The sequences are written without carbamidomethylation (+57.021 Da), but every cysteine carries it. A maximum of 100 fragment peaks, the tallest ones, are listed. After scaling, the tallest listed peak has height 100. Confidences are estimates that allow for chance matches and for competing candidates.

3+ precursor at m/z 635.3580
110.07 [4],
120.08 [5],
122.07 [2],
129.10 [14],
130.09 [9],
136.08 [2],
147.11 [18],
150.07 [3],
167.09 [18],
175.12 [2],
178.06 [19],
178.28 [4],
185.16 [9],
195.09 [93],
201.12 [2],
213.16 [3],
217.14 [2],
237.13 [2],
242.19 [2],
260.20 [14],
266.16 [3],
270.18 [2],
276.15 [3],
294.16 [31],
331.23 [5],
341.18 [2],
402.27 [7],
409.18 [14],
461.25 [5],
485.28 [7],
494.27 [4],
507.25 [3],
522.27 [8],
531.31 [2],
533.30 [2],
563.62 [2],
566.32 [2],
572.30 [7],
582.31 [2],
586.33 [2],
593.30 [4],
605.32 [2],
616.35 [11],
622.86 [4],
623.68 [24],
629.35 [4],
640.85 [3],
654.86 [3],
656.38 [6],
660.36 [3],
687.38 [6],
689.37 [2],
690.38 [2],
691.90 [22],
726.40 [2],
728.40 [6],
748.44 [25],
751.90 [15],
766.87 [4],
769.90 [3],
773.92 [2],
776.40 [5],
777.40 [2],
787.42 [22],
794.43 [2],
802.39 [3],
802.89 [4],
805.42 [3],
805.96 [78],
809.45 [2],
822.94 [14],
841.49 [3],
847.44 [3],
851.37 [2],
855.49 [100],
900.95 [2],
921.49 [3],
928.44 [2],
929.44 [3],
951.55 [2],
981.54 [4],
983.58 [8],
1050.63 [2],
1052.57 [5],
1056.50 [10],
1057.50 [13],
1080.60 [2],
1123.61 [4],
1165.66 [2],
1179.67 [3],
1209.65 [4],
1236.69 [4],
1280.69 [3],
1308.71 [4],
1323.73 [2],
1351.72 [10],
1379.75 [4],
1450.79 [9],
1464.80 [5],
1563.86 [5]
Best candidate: GHVDIATARPLIEEAALK (99%)
Calculated mass: 1903.0527 Da
Mass error: -0.3 ppm
Matched intensity: 69%
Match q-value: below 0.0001
Protein: WD repeat and FYVE domain-containing protein 3 (WDFY3, Q8IZQ1)
Position in protein: 2229-2246
Precursor neutral mass: 1903.052 Da
Identified fragments: y1 = 147.11; y2 = 260.20; y3 = 331.23; y4 = 402.27; y5 = 531.31; y5++ = 266.16; y6 = 660.36; y9 = 983.58; y12++ = 656.38; y13++ = 691.90; y14++ = 748.44; y15++ = 805.96; y16++ = 855.49; y17+++ = 616.35; b2 = 195.09; b3 = 294.16; b4 = 409.18; b5 = 522.27; b6 = 593.30; b9 = 921.49; b9++ = 461.25; b11++ = 566.32; b12++ = 622.86; b13++ = 687.38; b14++ = 751.90; b15++ = 787.42; b16++ = 822.94; y1-H2O = 129.10; y1-NH3 = 130.09; y2-H2O = 242.19; b3-H2O = 276.15; a2 = 167.09; a5 = 494.27; parent-H2O+++ = 629.35; int HV = 237.13; int PLIEE = 582.31; imm. H = 110.07

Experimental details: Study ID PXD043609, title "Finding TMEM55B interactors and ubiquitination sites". The origin of the sample is Homo sapiens. The sample: strain: U2OS; material: cells; genotype: overexpression of TMEM55B-GFP; extract: GFP immunoprecipitation, gel bands. Proteins were cut into peptides with trypsin. Instrument used: Orbitrap Fusion Lumos. Fragmentation used: HCD.